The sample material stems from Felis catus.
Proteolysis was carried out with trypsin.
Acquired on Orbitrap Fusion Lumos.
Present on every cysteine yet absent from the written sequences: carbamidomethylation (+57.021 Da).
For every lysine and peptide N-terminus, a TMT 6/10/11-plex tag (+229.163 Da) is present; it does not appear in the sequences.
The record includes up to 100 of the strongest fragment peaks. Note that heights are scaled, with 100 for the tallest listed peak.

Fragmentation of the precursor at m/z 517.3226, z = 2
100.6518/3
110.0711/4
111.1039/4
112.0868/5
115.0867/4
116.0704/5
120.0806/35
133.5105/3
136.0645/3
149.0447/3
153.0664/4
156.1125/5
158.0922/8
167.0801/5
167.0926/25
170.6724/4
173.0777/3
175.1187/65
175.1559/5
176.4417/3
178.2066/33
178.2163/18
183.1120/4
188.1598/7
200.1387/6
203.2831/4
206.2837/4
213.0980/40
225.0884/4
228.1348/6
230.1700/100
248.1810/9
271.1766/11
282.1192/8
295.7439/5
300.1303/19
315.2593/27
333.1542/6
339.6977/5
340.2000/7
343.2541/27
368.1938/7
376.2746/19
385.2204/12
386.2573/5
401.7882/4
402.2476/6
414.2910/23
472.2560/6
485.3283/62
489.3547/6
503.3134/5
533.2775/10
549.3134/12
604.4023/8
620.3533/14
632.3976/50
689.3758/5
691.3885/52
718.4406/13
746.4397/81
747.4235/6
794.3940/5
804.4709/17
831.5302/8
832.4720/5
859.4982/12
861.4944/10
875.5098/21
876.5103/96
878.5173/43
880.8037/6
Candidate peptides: {"IAAFNIR": "firm, 98%"}
Theoretical neutral mass: 1032.6283 Da | Precursor mass error: +2.3 ppm | Matched intensity: 53% | Cleavages seen: 6 of 6 | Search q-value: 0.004 | Observed mass: 1032.631 Da
Annotated peaks:
m/z 112.0868: imm R-NH3
m/z 120.0806: imm F
m/z 158.0922: y1-NH3
m/z 175.1187: y1
m/z 200.1387: internal-NI-CO
m/z 228.1348: internal-NI
m/z 230.1700: intact tag
m/z 271.1766: y2-NH3
m/z 315.2593: a1
m/z 333.1542: internal-AFN
m/z 343.2541: b1
m/z 385.2204: y3-NH3
m/z 402.2476: y3
m/z 414.2910: b2
m/z 485.3283: b3
m/z 549.3134: y4
m/z 604.4023: a4
m/z 620.3533: y5
m/z 632.3976: b4
m/z 691.3885: y6
m/z 718.4406: a5
m/z 746.4397: b5